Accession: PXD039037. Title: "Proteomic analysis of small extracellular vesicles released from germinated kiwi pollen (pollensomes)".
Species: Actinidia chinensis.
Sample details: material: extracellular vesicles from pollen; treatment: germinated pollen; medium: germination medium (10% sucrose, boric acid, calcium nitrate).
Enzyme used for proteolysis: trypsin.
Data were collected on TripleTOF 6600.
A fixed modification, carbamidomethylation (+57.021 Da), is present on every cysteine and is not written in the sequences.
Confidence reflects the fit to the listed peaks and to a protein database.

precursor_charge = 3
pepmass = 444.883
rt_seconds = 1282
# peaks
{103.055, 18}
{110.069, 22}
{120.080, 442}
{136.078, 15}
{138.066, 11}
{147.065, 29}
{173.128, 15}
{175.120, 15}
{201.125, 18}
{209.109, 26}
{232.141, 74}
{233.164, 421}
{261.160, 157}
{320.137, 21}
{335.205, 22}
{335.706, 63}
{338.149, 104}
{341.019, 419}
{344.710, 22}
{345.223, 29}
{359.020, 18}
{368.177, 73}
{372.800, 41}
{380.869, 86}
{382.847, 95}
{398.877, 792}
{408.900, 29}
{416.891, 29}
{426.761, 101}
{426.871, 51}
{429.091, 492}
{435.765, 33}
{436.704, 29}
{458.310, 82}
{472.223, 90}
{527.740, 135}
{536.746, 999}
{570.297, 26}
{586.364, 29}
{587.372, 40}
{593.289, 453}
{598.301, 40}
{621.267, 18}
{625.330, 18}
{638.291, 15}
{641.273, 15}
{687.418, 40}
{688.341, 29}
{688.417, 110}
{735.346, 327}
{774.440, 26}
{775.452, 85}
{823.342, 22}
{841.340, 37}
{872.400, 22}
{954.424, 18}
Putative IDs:
#1 FLEAHPQYDGR (99%)
Chemical formula: C60H85N17O18
Explained intensity: 53%
Backbone bonds with an ion: 8 of 10
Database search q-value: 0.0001
Precursor neutral mass: 1331.627 Da
Stretches of unproven order: Q7-D9
Fragment matches: y9(2+) 536.746; y10(2+) 593.289; Imm-F 120.080; a2 233.164; y6 735.346; b2 261.160; y9-H2O(2+) 527.740; int EAH 338.149; y8(2+) 472.223; y2 232.141; y6(2+) 368.177; b5 598.301; y7(2+) 436.704; y7 872.400; int EAH-H2O 320.137; y5-NH3 621.267; Imm-Y 136.078; y1 175.120; y5 638.291